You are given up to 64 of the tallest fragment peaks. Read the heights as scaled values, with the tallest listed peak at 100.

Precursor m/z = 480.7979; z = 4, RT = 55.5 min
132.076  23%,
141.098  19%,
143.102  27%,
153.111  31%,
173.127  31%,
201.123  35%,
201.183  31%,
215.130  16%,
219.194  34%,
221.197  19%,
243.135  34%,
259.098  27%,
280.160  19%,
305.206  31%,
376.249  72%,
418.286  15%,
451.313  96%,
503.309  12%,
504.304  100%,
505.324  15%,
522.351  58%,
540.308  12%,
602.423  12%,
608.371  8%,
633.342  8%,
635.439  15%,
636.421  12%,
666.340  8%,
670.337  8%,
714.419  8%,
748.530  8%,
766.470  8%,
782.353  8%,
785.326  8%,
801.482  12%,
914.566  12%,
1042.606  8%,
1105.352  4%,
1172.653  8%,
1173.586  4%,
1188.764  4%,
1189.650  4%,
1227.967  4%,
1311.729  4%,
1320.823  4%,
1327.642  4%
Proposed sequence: (+304.21)-AQPLSLEELLAK(+304.21)
How sure: high, 99%
PTMs: an iTRAQ 8-plex tag on the N-terminus and an iTRAQ 8-plex tag on K12
Formula: C73[13C]14H150N20[15N]2O25
Calculated mass: 1919.1553 Da
Precursor mass error: +3.7 ppm
Explained intensity: 53%
Source protein: Probable ATP-dependent RNA helicase DDX23 (DDX23, Q9BUQ8)
Location: 139-150
Organism: Homo sapiens
Observed mass: 1919.162 Da
Order taken from the database: P3-S5
Assignments: int. LS-CO (173.127), int. LS (201.123), int. LE (243.135), b1 (376.249), y1 (451.313), b2 (504.304), y2-NH3 (505.324), y2 (522.351), y3 (635.439), y4 (748.530), b5 (801.482), b6 (914.566), b8 (1172.653)

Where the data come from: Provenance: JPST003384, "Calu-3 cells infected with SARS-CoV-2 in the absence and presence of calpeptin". The sample comes from Homo sapiens. Sample conditions: strain: Calu-3; material: cells. The proteins had been digested by trypsin. Note that the instrument was TripleTOF 5600.